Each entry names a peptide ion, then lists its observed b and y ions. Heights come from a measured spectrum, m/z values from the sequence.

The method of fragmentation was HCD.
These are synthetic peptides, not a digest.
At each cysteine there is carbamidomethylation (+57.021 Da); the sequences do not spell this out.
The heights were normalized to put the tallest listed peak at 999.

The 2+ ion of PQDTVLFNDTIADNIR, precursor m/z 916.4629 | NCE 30
{1606.807, 320} y14
{1491.780, 170} y13
{1390.733, 270} y12
{1291.664, 999} y11
{1178.580, 899} y10
{1031.512, 615} y9
{1030.484, 38} b9
{917.469, 308} y8
{802.442, 361} y7
{801.414, 47} b7
{701.394, 54} y6
{654.346, 159} b6
{588.310, 176} y5
{541.262, 282} b5
{517.273, 68} y4
{442.193, 375} b4
{402.246, 280} y3
{341.146, 658} b3
{288.203, 52} y2
{226.119, 483} b2
{175.119, 136} y1

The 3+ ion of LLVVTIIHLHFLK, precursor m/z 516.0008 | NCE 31
{1220.751, 109} y10
{1121.683, 492} y9
{1020.635, 257} y8
{907.551, 534} y7
{794.467, 507} y6
{716.956, 177} y12++
{660.414, 999} y11++
{657.408, 202} y5
{610.879, 747} y10++
{561.345, 621} y9++
{544.324, 334} y4
{510.821, 190} y8++
{454.279, 164} y7++
{407.265, 198} y3
{397.737, 138} y6++
{326.244, 140} b3
{260.197, 115} y2
{227.175, 935} b2
{147.113, 266} y1

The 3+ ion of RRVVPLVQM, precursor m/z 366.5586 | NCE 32
{721.483, 349} b6
{410.779, 210} b7++
{361.245, 999} b6++
{304.703, 409} b5++
{256.177, 267} b4++
{150.058, 549} y1

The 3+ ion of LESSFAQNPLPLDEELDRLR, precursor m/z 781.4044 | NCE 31
{1115.061, 164} y19++
{1050.540, 879} y18++
{1007.024, 302} y17++
{963.508, 407} y16++
{930.500, 176} y7
{889.973, 916} y15++
{854.455, 325} y14++
{790.426, 570} y13++
{763.362, 41} b7
{733.404, 999} y12++
{684.878, 39} y11++
{628.336, 180} y10++
{564.266, 34} b5
{465.754, 61} y7++
{444.304, 145} y3
{330.166, 123} b3
{288.203, 24} y2
{243.134, 547} b2
{222.656, 59} y3++
{175.119, 72} y1

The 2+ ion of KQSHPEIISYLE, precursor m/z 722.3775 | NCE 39
{1183.611, 150} b10
{1020.547, 194} b9
{933.515, 155} b8
{820.431, 410} b7
{707.347, 399} b6
{592.309, 26} b10++
{578.305, 70} b5
{510.777, 140} b9++
{481.252, 999} b4
{467.261, 121} b8++
{424.208, 22} y3
{410.719, 639} b7++
{354.177, 926} b6++
{344.193, 55} b3
{261.145, 791} y2
{257.161, 51} b2
{148.060, 607} y1

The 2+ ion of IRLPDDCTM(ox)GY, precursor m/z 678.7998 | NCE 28
{1243.508, 46} y10
{1175.518, 390} b10
{1118.497, 930} b9
{1087.407, 284} y9
{974.323, 322} y8
{971.461, 999} b8
{870.414, 530} b7
{762.243, 22} y6
{710.383, 804} b6
{595.356, 341} b5
{588.263, 328} b10++
{559.752, 317} b9++
{487.186, 158} y4
{486.234, 207} b8++
{480.329, 33} b4
{435.711, 40} b7++
{386.138, 594} y3
{383.277, 485} b3
{355.695, 101} b6++
{298.182, 27} b5++
{270.192, 391} b2
{239.103, 837} y2
{182.081, 476} y1

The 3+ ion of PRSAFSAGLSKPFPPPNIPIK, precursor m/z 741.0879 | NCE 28
{1119.656, 999} y10
{1102.600, 454} b11
{1038.075, 101} b20++
{1022.603, 98} y9
{974.505, 531} b10
{933.007, 507} b18++
{887.473, 587} b9
{875.535, 990} y8
{778.482, 222} y7
{774.389, 221} b8
{722.391, 171} b14++
{717.368, 95} b7
{681.429, 77} y6
{673.864, 497} b13++
{646.331, 77} b6
{624.379, 130} y11++
{600.330, 198} b12++
{560.332, 166} y10++
{559.299, 64} b5
{551.804, 351} b11++
{487.756, 77} b10++
{470.334, 58} y4
{444.240, 73} b9++
{438.271, 910} y8++
{357.250, 393} y3
{147.113, 249} y1

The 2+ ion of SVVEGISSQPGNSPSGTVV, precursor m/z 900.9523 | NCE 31
{1386.686, 23} y15
{1216.580, 51} y13
{914.458, 726} y10
{887.447, 37} b9
{760.384, 33} y8
{672.356, 80} b7
{646.341, 68} y7
{585.324, 174} b6
{559.309, 410} y6
{472.240, 421} b5
{415.219, 184} b4
{286.176, 492} b3
{217.155, 135} y2
{187.108, 999} b2

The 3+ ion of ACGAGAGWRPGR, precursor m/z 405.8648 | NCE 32
{856.454, 7} y8
{799.432, 2} y7
{728.395, 11} y6
{671.374, 5} y5
{572.775, 117} y11++
{492.760, 999} y10++
{485.294, 4} y4
{464.249, 189} y9++
{428.730, 243} y8++
{400.220, 46} y7++
{364.701, 46} y6++
{336.190, 11} y5++
{329.193, 146} y3
{289.096, 38} b3
{243.151, 7} y4++
{232.140, 6} y2
{232.075, 55} b2
{175.119, 99} y1
{165.100, 9} y3++

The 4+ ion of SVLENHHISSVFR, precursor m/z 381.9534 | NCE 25
{845.463, 179} y7
{817.395, 56} b7
{708.404, 157} y6
{669.849, 134} y11++
{613.307, 471} y10++
{595.320, 516} y5
{552.775, 75} b10++
{548.786, 273} y9++
{509.259, 35} b9++
{508.288, 358} y4
{491.764, 150} y8++
{479.925, 48} y12+++
{465.743, 29} b8++
{446.902, 999} y11+++
{423.235, 97} y7++
{421.256, 153} y3
{409.207, 96} y10+++
{409.201, 96} b7++
{366.193, 57} y9+++
{322.187, 621} y2
{211.132, 16} y3++
{187.108, 274} b2
{175.119, 147} y1

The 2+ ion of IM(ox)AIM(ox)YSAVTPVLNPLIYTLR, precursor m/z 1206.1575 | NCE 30
{1820.032, 55} y16
{1656.968, 189} y15
{1569.936, 202} y14
{1498.899, 378} y13
{1399.831, 806} y12
{1298.783, 999} y11
{1102.662, 145} y9
{1012.484, 44} b9
{989.578, 163} y8
{913.416, 47} b8
{875.535, 254} y7
{755.347, 107} b6
{665.398, 38} y5
{592.283, 147} b5
{552.314, 248} y4
{445.248, 176} b4
{389.251, 36} y3
{332.164, 623} b3
{261.127, 272} b2
{175.119, 34} y1

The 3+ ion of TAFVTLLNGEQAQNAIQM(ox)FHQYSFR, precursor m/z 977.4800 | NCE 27
{1756.822, 32} y14
{1685.785, 35} y13
{1557.727, 33} y12
{1443.684, 37} y11
{1379.674, 238} y23++
{1378.661, 110} b24++
{1372.647, 63} y10
{1306.140, 222} y22++
{1259.563, 174} y9
{1256.605, 834} y21++
{1206.082, 421} y20++
{1149.540, 990} y19++
{1131.504, 104} y8
{1092.998, 999} y18++
{1035.976, 745} y17++
{1007.465, 117} y16++
{984.469, 117} y7
{942.944, 190} y15++
{878.915, 177} y14++
{860.488, 34} b8
{843.396, 110} y13++
{837.400, 179} y6
{779.367, 81} y12++
{746.445, 129} b7
{722.346, 68} y11++
{700.341, 144} y5
{686.827, 54} y10++
{633.361, 296} b6
{630.285, 46} y9++
{572.283, 198} y4
{520.277, 181} b5
{492.738, 35} y7++
{419.229, 258} b4
{409.219, 143} y3
{322.187, 34} y2
{320.160, 948} b3
{175.119, 101} y1
{173.092, 287} b2

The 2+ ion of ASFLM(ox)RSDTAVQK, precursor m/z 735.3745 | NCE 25
{1323.636, 351} b12
{1195.578, 999} b11
{1164.604, 25} y10
{1096.509, 412} b10
{1051.520, 47} y9
{1025.472, 110} b9
{924.424, 458} b8
{904.485, 29} y8
{809.397, 37} b7
{748.384, 39} y7
{722.365, 30} b6
{699.856, 31} y12++
{662.322, 145} b12++
{661.352, 29} y6
{656.340, 66} y11++
{598.292, 96} b11++
{582.806, 22} y10++
{548.758, 260} b10++
{546.325, 529} y5
{513.240, 83} b9++
{445.277, 103} y4
{419.229, 31} b4
{374.240, 203} y3
{306.145, 45} b3
{275.171, 583} y2
{147.113, 359} y1

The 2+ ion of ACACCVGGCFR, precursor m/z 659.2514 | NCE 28
{1086.428, 999} y9
{1015.391, 661} y8
{855.360, 749} y7
{695.329, 409} y6
{623.733, 178} y10++
{596.261, 927} y5
{539.240, 166} y4
{322.187, 60} y2
{303.112, 247} b3
{232.075, 570} b2
{175.119, 380} y1